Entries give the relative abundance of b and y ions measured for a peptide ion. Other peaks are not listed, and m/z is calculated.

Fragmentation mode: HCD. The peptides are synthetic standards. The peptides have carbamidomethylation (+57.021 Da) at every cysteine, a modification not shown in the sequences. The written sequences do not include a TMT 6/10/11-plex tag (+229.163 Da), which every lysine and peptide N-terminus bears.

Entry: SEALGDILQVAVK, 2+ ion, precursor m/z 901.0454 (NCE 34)
317.202|14 <b1+>
376.276|86 <y1+>
446.245|40 <b2+>
475.344|38 <y2+>
517.282|40 <b3+>
546.381|70 <y3+>
630.366|45 <b4+>
645.450|34 <y4+>
687.387|16 <b5+>
773.508|29 <y5+>
802.414|100 <b6+>
886.592|34 <y6+>
915.498|46 <b7+>
999.676|40 <y7+>
1028.583|33 <b8+>
1114.703|9 <y8+>
1156.641|40 <b9+>
1171.725|32 <y9+>
1255.710|31 <b10+>
1284.809|17 <y10+>
1326.747|23 <b11+>
1355.846|13 <y11+>
1425.815|14 <b12+>

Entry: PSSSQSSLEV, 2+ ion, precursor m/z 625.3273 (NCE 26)
118.086|4 <y1+>
247.129|31 <y2+>
360.213|8 <y3+>
501.287|7 <b3+>
588.319|8 <b4+>
716.378|37 <b5+>
803.410|37 <b6+>
890.442|100 <b7+>
1003.526|97 <b8+>
1132.568|11 <b9+>

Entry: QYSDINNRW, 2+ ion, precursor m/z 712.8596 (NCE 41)
205.097|3 <y1+>
358.229|42 <b1+>
361.198|5 <y2+>
475.241|4 <y3+>
521.292|14 <b2+>
589.284|4 <y4+>
608.324|13 <b3+>
610.815|2 <b8++>
702.368|38 <y5+>
723.351|100 <b4+>
817.395|4 <y6+>
836.435|14 <b5+>
904.427|6 <y7+>
950.478|9 <b6+>
1064.521|9 <b7+>
1067.490|11 <y8+>

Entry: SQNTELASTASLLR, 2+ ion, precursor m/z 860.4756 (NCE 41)
175.119|86 <y1+>
288.203|12 <y2+>
317.202|42 <b1+>
401.287|8 <y3+>
445.261|25 <b2+>
488.319|10 <y4+>
660.351|22 <b4+>
747.436|13 <y7+>
789.394|100 <b5+>
818.473|18 <y8+>
902.478|39 <b6+>
931.557|26 <y9+>
973.515|28 <b7+>
1060.600|21 <y10+>
1161.647|13 <y11+>
1232.632|4 <b10+>
1275.690|11 <y12+>
1319.664|5 <b11+>
1403.749|5 <y13+>
1545.832|9 <b13+>

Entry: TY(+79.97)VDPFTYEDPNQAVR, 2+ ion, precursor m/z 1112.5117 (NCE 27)
175.119|8 <y1+>
274.187|1 <y2+>
331.218|3 <b1+>
345.224|1 <y3+>
473.283|1 <y4+>
574.248|3 <b2+>
673.316|7 <b3+>
684.379|100 <y6+>
788.343|89 <b4+>
799.406|8 <y7+>
928.448|3 <y8+>
1032.464|5 <b6+>
1091.512|7 <y9+>
1192.559|3 <y10+>
1425.618|5 <b9+>
1436.680|44 <y12+>
1540.645|34 <b10+>
1551.707|2 <y13+>

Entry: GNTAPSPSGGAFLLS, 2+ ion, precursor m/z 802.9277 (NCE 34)
219.134|5 <y2+>
401.235|3 <b2+>
502.282|11 <b3+>
573.319|100 <b4+>
670.372|3 <b5+>
757.404|39 <b6+>
941.489|4 <b8+>
998.510|2 <b9+>
1032.536|1 <y11+>
1055.532|4 <b10+>
1126.569|20 <b11+>
1273.637|10 <b12+>
1386.721|2 <b13+>

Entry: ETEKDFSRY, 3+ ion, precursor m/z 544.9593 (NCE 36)
182.081|6 <y1+>
338.182|2 <y2+>
359.213|7 <b1+>
425.214|2 <y3+>
460.260|4 <b2+>
473.784|7 <b4++>
522.787|6 <y6++>
531.298|100 <b5++>
572.283|38 <y4+>
587.309|3 <y7++>
589.303|5 <b3+>
604.832|18 <b6++>
637.833|14 <y8++>
648.348|23 <b7++>
687.310|2 <y5+>
1274.658|1 <y8+>

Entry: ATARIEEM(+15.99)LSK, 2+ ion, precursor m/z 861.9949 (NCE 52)
301.207|100 <b1+>
376.276|40 <y1+>
402.255|64 <b2+>
463.308|20 <y2+>
473.292|35 <b3+>
576.392|8 <y3+>
629.393|24 <b4+>
742.477|7 <b5+>
871.520|13 <b6+>

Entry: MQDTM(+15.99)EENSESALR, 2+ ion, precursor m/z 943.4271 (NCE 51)
175.119|100 <y1+>
288.203|11 <y2+>
359.240|11 <y3+>
361.211|74 <b1+>
446.272|32 <y4+>
489.269|36 <b2+>
575.315|9 <y5+>
604.296|75 <b3+>
662.347|6 <y6+>
705.344|23 <b4+>
776.390|7 <y7+>
852.379|1 <b5+>
905.432|5 <y8+>
1034.475|2 <y9+>

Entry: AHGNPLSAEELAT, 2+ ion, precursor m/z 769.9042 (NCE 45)
120.066|4 <y1+>
191.103|2 <y2+>
301.207|22 <b1+>
410.237|6 <b6++>
438.266|22 <b2+>
453.753|7 <b7++>
495.288|20 <b3+>
609.331|100 <b4+>
706.383|6 <b5+>
819.467|4 <b6+>